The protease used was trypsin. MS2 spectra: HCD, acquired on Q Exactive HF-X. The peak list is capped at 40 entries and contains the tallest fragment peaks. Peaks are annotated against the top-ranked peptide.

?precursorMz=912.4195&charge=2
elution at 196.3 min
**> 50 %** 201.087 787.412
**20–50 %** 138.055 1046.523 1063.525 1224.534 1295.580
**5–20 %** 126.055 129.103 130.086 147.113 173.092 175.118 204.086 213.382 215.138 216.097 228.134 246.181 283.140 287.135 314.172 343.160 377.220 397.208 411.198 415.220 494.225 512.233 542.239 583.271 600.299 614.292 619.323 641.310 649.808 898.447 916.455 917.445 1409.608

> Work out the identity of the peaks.
147.113 → y1
246.181 → y2
377.220 → y3
619.323 → y5
787.412 → y7
916.455 → y8
1063.525 → y9
1224.534 → y10
1295.580 → y11
1409.608 → y12
201.087 → b2
314.172 → b3
415.220 → b4
600.299 → b6
129.103 → y1-H2O
130.086 → y1-NH3
898.447 → y8-H2O
397.208 → b4-H2O
512.233 → b5-NH3
583.271 → b6-NH3
173.092 → a2
215.138 → internal-IT
216.097 → internal-TN
283.140 → internal-PAN
287.135 → internal-TNA
411.198 → internal-PANQ
542.239 → internal-PANQM
641.310 → internal-PANQMV

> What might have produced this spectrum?
  AEITNAC[Carboxymethyl]FEPANQMVK (confidence 0.99)

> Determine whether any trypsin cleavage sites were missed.
None present.

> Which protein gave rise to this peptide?
Tubulin alpha-1A chain (Tuba1a, P68369, Mus musculus), residues 289 to 304; number of other genes with the same peptide: 13.